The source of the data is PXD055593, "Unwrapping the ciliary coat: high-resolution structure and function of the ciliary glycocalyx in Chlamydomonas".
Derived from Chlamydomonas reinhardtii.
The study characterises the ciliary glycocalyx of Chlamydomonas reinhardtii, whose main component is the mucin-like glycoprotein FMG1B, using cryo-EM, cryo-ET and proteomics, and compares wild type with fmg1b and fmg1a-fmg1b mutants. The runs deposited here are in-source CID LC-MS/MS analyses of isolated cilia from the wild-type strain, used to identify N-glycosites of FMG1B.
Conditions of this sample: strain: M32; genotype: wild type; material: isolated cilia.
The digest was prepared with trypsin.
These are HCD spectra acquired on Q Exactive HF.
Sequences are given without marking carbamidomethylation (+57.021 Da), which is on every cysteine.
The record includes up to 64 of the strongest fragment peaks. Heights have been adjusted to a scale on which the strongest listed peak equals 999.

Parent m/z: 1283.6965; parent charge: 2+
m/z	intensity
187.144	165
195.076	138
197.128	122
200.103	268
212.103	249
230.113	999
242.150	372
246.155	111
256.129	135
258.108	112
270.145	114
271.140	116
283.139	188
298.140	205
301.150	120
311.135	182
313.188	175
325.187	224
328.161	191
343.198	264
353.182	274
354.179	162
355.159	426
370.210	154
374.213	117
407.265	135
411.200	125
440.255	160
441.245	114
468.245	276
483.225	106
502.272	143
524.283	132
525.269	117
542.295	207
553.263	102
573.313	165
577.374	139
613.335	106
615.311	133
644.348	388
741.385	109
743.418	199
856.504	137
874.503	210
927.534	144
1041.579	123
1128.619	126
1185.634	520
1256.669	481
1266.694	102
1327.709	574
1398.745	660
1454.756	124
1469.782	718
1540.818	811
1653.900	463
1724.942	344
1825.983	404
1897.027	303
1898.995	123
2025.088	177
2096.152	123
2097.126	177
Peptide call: TQLQAQATALAAAAAGSNALVAAQQAR (confidence 0.99)
Modifications: none | Elemental formula: C107H184N36O37 | Monoisotopic mass: 2565.3623 Da | Precursor mass error: +6.3 ppm | Bond coverage: 23 of 26 | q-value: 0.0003 | Measured neutral mass: 2565.378 Da | Order taken from the database: T1-Q2, Q4-A5, A26-R27
Identified fragments: 246.155 y2, 374.213 y3, 502.272 y4, 573.313 y5, 644.348 y6, 743.418 y7, 856.504 y8, 927.534 y9, 1041.579 y10, 1128.619 y11, 1185.634 y12, 1256.669 y13, 1327.709 y14, 1398.745 y15, 1469.782 y16, 1540.818 y17, 1653.900 y18, 1724.942 y19, 1825.983 y20, 1897.027 y21, 2025.088 y22, 230.113 b2, 343.198 b3, 542.295 b5, 741.385 b7, 212.103 b2-H2O, 325.187 b3-H2O, 524.283 b5-H2O, 525.269 b5-NH3, 200.103 internal QA, 242.150 internal QL, 271.140 internal AQA, 283.139 internal QAT-H2O, 301.150 internal QAT, 313.188 internal LQA, 328.161 internal QAQ, 370.210 internal QLQ, 441.245 internal QLQA